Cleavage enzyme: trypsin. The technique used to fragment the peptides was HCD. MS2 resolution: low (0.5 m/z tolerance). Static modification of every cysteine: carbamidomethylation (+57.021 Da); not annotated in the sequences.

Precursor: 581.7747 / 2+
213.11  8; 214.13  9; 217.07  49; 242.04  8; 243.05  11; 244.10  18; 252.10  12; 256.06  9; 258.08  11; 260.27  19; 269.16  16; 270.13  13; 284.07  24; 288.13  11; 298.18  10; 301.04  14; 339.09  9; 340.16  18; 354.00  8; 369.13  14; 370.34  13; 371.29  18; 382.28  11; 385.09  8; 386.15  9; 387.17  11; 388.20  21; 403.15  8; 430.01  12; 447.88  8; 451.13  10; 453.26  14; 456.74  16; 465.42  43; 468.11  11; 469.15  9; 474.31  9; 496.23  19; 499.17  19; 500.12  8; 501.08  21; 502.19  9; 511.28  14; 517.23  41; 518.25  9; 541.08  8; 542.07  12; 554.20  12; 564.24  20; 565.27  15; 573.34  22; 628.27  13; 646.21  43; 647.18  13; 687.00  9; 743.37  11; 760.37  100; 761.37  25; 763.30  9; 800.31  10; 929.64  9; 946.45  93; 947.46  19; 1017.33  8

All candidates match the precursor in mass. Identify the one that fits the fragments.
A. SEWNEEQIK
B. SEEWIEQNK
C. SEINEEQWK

Select A (SEWNEEQIK). Matched b and y ions: 8 for A, 3 for B and 3 for C.

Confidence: very high
Peak assignments:
260.27,y2
388.20,y3
760.37,y6
946.45,y7
217.07,b2
403.15,b3
743.37,y6-NH3
385.09,b3-H2O
499.17,b4-H2O
517.23,y4 or b4
628.27,b5-H2O or y5-H2O
646.21,b5 or y5
761.37,y6 iso1
947.46,y7 iso1